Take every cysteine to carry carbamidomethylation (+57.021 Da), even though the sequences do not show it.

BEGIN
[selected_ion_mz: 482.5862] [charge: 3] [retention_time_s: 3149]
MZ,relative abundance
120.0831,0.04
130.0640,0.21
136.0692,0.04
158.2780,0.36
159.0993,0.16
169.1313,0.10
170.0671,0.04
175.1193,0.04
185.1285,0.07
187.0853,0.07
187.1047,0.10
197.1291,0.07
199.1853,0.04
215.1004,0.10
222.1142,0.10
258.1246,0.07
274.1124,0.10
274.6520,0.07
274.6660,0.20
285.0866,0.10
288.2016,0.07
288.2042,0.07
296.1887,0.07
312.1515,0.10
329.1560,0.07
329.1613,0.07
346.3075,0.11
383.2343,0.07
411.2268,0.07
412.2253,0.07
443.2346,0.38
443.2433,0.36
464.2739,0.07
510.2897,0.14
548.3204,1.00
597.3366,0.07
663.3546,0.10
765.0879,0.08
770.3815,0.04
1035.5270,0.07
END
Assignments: y4 548.3204, y4++ 274.6660, b5 510.2897, a2 187.1047, b2 215.1004, b3 312.1515, y5 663.3546, y2 288.2042, a4 383.2343, b4 411.2268, b6 597.3366, y8 1035.5270, y1 175.1193
Likeliest peptide: VDPVVSWDPYLR
Estimated confidence: firm, 99%
Matched intensity: 41%
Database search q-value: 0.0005
Order not fixed by the main ion series: V1-D2, P9-Y10

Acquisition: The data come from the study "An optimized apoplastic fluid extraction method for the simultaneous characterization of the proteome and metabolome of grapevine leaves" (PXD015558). The sample material stems from Vitis vinifera. Experimental condition: material: leaf apoplastic fluid; extract: apoplastic proteins, methanol/ammonium acetate precipitated, in-gel trypsin digest. Digested with trypsin. Instrument of acquisition: TripleTOF 6600.